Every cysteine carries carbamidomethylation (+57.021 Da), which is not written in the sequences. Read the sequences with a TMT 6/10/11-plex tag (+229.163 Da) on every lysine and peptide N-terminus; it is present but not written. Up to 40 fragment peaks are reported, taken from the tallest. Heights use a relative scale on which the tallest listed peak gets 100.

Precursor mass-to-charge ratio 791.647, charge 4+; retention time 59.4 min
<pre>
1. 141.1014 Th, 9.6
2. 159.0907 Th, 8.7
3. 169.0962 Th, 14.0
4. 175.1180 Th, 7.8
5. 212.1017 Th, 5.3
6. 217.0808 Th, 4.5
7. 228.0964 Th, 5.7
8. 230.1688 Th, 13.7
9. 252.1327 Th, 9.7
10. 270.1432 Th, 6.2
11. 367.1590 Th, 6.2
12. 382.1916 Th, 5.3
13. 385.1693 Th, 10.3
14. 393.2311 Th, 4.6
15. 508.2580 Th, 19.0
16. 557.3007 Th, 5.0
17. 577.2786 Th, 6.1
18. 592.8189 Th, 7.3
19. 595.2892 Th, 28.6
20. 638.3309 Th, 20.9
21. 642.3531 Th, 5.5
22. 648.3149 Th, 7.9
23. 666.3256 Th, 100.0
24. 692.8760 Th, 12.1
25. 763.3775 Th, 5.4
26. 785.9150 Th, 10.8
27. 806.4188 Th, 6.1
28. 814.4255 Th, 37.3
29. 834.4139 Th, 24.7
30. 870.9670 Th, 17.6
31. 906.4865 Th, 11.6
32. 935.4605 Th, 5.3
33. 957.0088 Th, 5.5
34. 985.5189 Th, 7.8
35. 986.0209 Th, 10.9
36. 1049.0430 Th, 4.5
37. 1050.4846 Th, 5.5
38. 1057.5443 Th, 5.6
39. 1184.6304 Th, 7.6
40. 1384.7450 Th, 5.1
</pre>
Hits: {"YDSAPATDGSGTALGWTVAW[+3.9949]KNNYR": "strong"}
Modifications: oxidation to kynurenine on W20
Elemental formula: C135[13C]8H213N35[15N]2O44
Theoretical neutral mass: 3162.5776 Da
Matched intensity: 95%
Bonds covered: 19 of 24
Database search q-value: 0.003
Fragment ions:
<pre>
1. 141.1014 Th, 9.6 <int(AP-CO)>
2. 159.0907 Th, 8.7 <Imm-W>
3. 169.0962 Th, 14.0 <int(AP)>
4. 175.1180 Th, 7.8 <y1>
5. 212.1017 Th, 5.3 <n/a>
6. 217.0808 Th, 4.5 <int(TD)>
7. 228.0964 Th, 5.7 <n/a>
8. 230.1688 Th, 13.7 <intact tag>
9. 252.1327 Th, 9.7 <int(PAT-H2O)>
10. 270.1432 Th, 6.2 <int(PAT)>
11. 367.1590 Th, 6.2 <n/a>
12. 382.1916 Th, 5.3 <n/a>
13. 385.1693 Th, 10.3 <int(PATD)>
14. 393.2311 Th, 4.6 <b1>
15. 508.2580 Th, 19.0 <b2>
16. 557.3007 Th, 5.0 <y6(2+)>
17. 577.2786 Th, 6.1 <b3-H2O>
18. 592.8189 Th, 7.3 <y7(2+)>
19. 595.2892 Th, 28.6 <b3>
20. 638.3309 Th, 20.9 <a4>
21. 642.3531 Th, 5.5 <y8(2+)>
22. 648.3149 Th, 7.9 <b4-H2O>
23. 666.3256 Th, 100.0 <b4>
24. 692.8760 Th, 12.1 <y9(2+)>
25. 763.3775 Th, 5.4 <b5>
26. 785.9150 Th, 10.8 <y10(2+)>
27. 806.4188 Th, 6.1 <a6>
28. 814.4255 Th, 37.3 <y11(2+)>
29. 834.4139 Th, 24.7 <b6>
30. 870.9670 Th, 17.6 <y12(2+)>
31. 906.4865 Th, 11.6 <y13(2+)>
32. 935.4605 Th, 5.3 <b7>
33. 957.0088 Th, 5.5 <y14(2+)>
34. 985.5189 Th, 7.8 <y15(2+)>
35. 986.0209 Th, 10.9 <y15(2+) 13C>
36. 1049.0430 Th, 4.5 <n/a>
37. 1050.4846 Th, 5.5 <b8>
38. 1057.5443 Th, 5.6 <y17(2+)>
39. 1184.6304 Th, 7.6 <y7>
40. 1384.7450 Th, 5.1 <y9>
</pre>

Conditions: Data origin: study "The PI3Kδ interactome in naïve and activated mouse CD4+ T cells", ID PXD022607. The sample originates from Mus musculus. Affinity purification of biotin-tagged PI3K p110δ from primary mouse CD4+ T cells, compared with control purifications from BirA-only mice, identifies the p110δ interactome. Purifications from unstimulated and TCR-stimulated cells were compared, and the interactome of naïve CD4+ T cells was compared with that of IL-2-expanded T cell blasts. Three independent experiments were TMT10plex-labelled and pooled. The sample: material: CD4+ T cell blasts; extract: streptavidin affinity purification; mixed: p110δ-AviTag vs control pull-down, unstimulated vs TCR-stimulated. The digest was prepared with trypsin. For these measurements the instrument was Q Exactive Plus and fragmentation was done by HCD.